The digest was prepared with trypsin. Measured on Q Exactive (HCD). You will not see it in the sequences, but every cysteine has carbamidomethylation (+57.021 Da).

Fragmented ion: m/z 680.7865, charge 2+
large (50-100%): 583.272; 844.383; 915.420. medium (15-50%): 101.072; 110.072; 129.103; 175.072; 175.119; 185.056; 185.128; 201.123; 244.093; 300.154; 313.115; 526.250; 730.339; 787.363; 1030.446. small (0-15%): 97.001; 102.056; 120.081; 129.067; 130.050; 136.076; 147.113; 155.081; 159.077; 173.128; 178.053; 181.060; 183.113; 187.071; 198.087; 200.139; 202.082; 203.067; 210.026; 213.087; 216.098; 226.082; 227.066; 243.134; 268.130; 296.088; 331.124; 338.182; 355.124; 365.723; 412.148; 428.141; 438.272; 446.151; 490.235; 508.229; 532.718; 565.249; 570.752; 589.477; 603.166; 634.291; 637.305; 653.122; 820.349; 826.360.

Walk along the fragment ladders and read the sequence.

The precursor m/z of 680.7865 at charge 2+ translates to a neutral mass of 1359.558 Da.

The y-ion series, read from the C-terminus, with a start of 19.018 (water plus a proton):
y1 185.128: +166.110 = R(+10.01)
y2 300.154: +115.026 = D
y4 526.250: +226.096 = tentatively E + P, order unknown
y5 583.272: +57.022 = G
y6 730.339: +147.067 = F
y7 787.363: +57.024 = G
y8 844.383: +57.020 = G
y9 915.420: +71.037 = A
y10 1030.446: +115.026 = D
Last y ion to MH+: 330.12 = a stretch of undetermined residues

b series | from N-terminus | start H+ (1.007):
b2 203.067: +202.060 = tentatively A + M, or D + S, order unknown
b3 331.124: +128.057 = Q
b4 446.151: +115.027 = D

Putting the steps together: <202.060>QDAGGFG<226.096>DR[Label:13C(6)15N(4)]. This is not a full sequence.

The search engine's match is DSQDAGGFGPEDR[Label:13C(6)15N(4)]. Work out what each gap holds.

202.060 = DS (calculated 202.059)
226.096 = PE (calculated 226.095)
Its calculated mass is 1359.557 Da, and the precursor gives 1359.558.

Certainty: 99%
Annotated peaks: imm(Q) (101.072); imm(E) (102.056); imm(F) (120.081); int AG (129.067); int GP (155.081); int DA-CO (159.077); a2 (175.072); b2-H2O (185.056); y1 (185.128); int DA (187.071); int SQ-H2O (198.087); b2 (203.067); int SQ (216.098); int QD (244.093); y2 (300.154); b3-H2O (313.115); b3 (331.124); b4-H2O (428.141); b4 (446.151); y4 (526.250); y11-H2O^2 (570.752); y5 (583.272); y6 (730.339); y7 (787.363); y8 (844.383); y9 (915.420); y10 (1030.446)